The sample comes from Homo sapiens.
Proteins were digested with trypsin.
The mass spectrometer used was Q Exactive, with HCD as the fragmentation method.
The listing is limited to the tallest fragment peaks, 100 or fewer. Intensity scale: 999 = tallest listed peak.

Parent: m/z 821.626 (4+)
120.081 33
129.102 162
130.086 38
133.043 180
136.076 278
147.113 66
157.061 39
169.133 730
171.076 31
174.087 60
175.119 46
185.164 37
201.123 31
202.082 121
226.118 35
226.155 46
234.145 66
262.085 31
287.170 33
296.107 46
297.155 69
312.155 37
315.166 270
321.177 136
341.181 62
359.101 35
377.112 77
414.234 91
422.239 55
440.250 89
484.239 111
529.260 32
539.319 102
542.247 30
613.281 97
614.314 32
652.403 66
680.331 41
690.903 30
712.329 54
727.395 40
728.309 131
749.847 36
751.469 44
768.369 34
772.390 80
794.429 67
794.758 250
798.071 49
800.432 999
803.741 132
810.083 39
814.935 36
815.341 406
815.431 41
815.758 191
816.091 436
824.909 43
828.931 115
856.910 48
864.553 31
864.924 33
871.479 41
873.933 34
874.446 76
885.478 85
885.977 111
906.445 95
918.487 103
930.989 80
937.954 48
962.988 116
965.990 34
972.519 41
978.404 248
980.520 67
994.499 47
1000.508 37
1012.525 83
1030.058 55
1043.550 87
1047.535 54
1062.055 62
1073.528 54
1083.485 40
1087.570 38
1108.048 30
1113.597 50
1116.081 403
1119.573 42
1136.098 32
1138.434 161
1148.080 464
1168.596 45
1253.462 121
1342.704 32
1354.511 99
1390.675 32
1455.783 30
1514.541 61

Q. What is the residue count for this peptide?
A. 28 amino acid residues.

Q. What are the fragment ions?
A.
m/z 147.11: y1
m/z 234.15: y2
m/z 321.18: y3
m/z 484.24: y4
m/z 613.28: y5
m/z 728.31: y6
m/z 815.34: y7
m/z 978.40: y8
m/z 1138.43: y9
m/z 1253.46: y10
m/z 1354.51: y11
m/z 1514.54: y12
m/z 202.08: b2
m/z 315.17: b3
m/z 414.23: b4
m/z 529.26: b5
m/z 972.52: b9
m/z 1043.55: b10
m/z 772.39: b14++
m/z 828.93: b15++
m/z 885.48: b16++
m/z 1073.53: b19++
m/z 129.10: y1-H2O
m/z 130.09: y1-NH3
m/z 297.16: b3-H2O
m/z 174.09: a2
m/z 287.17: a3
m/z 341.18: internal DKP
m/z 359.10: internal C(cam)TD-H2O
m/z 377.11: internal C(cam)TD
m/z 440.25: internal VDKP
m/z 120.08: immonium F
m/z 133.04: immonium C(cam)
m/z 136.08: immonium Y
m/z 885.98: b16++ M+1

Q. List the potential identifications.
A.
1. NSLVDKPFAAKEDQLLC(cam)TDC(cam)YSN(deam)EYSSK [99%]

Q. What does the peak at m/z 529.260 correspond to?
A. The signal at m/z 529.260 is annotated b5: the first 5 residues (NSLVD), charge 1+.

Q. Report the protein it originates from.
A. Four and a half LIM domains protein 2 (FHL2, Q14192), residues 73 to 100.